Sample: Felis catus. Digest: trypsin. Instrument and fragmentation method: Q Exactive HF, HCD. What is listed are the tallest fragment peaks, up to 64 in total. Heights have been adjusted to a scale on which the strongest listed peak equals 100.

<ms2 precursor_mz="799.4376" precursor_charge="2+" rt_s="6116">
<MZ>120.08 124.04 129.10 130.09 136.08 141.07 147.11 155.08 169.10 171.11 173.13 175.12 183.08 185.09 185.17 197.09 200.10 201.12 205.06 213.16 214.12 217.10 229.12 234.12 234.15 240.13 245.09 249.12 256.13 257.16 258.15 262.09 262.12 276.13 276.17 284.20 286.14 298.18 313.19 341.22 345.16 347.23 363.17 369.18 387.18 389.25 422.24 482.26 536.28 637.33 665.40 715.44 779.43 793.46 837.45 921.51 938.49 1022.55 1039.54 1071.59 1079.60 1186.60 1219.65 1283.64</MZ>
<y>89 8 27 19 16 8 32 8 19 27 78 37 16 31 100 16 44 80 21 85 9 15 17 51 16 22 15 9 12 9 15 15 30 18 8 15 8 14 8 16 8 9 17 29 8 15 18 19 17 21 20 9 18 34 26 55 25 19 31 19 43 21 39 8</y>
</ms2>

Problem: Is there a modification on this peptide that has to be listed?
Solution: The answer is no.

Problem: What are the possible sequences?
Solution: LVAQFTTSLTNFQK - 0.99

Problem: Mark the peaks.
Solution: 147.11 -> y1, 422.24 -> y3, 536.28 -> y4, 637.33 -> y5, 837.45 -> y7, 938.49 -> y8, 1039.54 -> y9, 1186.60 -> y10, 213.16 -> b2, 284.20 -> b3, 129.10 -> y1-H2O, 130.09 -> y1-NH3, 257.16 -> y2-H2O, 258.15 -> y2-NH3, 185.17 -> a2, 345.16 -> int. TNF-H2O, 363.17 -> int. TNF, 120.08 -> imm(F)

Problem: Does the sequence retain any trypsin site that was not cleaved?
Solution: No missed sites.

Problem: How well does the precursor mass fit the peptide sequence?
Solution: The deviation from the calculated m/z of 799.4329 is +5.9 ppm.

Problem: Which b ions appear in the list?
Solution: b2 and b3.

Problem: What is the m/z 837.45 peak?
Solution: m/z 837.45 = y7; the last 7 residues (SLTNFQK), charge 1+.